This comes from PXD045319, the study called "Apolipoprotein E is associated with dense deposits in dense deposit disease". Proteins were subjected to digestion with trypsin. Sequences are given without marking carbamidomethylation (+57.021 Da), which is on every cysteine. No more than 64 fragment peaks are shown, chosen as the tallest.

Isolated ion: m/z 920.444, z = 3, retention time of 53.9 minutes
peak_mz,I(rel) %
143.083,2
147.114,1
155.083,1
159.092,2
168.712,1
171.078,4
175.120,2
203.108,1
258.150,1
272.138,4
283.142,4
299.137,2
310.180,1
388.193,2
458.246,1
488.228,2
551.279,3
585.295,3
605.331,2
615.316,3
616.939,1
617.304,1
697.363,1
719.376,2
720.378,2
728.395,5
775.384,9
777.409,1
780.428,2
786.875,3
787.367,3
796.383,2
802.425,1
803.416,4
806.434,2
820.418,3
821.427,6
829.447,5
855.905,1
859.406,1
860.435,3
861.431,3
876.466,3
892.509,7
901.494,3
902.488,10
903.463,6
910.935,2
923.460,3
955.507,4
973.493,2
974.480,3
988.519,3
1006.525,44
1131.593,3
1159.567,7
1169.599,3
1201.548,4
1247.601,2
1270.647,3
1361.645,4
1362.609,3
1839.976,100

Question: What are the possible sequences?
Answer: RN(+0.98)TEILTGSWSDQTYPEGTQAIYK
Confidence: 98%
Next best: none found

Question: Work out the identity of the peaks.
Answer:
mz,ion
147.114,y1
159.092,imm W
272.138,b2
310.180,y2
585.295,y10^2+
605.331,y5-17
615.316,b5
728.395,b6
780.428,y7
786.875,b14-18^2+
787.367,b14-17^2+
829.447,b7
955.507,b9-18
973.493,b9
988.519,y9-18
1006.525,y9
1131.593,a10
1159.567,b10
1169.599,y10
1270.647,y11
1361.645,b12